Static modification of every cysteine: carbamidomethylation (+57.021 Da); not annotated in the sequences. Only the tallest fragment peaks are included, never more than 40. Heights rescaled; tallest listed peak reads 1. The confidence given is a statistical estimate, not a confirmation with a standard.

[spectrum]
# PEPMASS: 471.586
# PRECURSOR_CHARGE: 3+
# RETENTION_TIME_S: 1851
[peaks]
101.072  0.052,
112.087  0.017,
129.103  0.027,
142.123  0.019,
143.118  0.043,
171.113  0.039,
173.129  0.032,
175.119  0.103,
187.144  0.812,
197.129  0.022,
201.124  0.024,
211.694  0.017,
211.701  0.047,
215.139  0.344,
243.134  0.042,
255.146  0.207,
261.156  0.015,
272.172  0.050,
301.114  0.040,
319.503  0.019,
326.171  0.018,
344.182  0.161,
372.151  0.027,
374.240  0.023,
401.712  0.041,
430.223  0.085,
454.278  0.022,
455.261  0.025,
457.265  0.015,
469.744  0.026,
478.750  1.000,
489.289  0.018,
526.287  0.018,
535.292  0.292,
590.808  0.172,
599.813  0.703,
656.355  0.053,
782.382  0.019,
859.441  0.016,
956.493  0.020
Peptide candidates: {"TLELPGPSETGRR": "90%"}
PTMs: none | Share of listed intensity explained: 84% | Backbone bonds with an ion: 8 of 12
Peak identities:
imm R-NH3 112.087
y1 175.119
a2 187.144
b2-H2O 197.129
b2 215.139
internal-LE 243.134
b3-H2O 326.171
b3 344.182
y7 2+ 401.712
y8 2+ 430.223
b4 457.265
y9-H2O 2+ 469.744
y9 2+ 478.750
y4 489.289
y10-H2O 2+ 526.287
y10 2+ 535.292
y11-H2O 2+ 590.808
y11 2+ 599.813
y12 2+ 656.355
y8 859.441
y9 956.493

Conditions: Sample source (organism): Homo sapiens. Enzyme: trypsin. Ion dissociation was performed by HCD.